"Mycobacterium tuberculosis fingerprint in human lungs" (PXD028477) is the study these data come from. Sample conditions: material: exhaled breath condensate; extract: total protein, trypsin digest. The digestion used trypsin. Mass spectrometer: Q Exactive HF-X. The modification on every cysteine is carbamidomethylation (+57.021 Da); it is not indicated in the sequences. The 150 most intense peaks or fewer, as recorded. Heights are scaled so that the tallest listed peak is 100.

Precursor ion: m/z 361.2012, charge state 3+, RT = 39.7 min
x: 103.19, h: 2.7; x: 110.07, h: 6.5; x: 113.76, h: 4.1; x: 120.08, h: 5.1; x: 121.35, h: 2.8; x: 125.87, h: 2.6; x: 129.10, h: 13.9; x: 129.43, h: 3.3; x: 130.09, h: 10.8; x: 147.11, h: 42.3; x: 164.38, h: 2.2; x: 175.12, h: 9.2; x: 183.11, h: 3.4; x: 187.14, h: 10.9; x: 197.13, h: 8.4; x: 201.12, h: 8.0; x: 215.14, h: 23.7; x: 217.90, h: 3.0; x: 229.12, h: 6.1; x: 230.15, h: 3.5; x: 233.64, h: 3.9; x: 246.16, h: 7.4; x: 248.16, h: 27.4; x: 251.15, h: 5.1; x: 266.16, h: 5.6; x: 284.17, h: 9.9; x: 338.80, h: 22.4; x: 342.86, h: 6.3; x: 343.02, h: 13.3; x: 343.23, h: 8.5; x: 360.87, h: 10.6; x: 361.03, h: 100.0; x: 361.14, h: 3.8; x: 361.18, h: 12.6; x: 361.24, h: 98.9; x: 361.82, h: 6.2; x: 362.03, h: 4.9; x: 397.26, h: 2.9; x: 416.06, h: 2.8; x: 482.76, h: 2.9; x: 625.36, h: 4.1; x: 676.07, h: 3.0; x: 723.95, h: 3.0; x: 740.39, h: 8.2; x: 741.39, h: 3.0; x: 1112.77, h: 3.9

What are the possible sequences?
VELDDLLHK
Probability correct: 0.99

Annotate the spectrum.
imm H: 110.07
y1-H2O: 129.10
y1-NH3: 130.09
y1: 147.11
a2: 201.12
b2: 229.12
y2-H2O: 266.16
y2: 284.17
y3: 397.26
y8-H2O++: 482.76
y5: 625.36
y6: 740.39
y6 13C: 741.39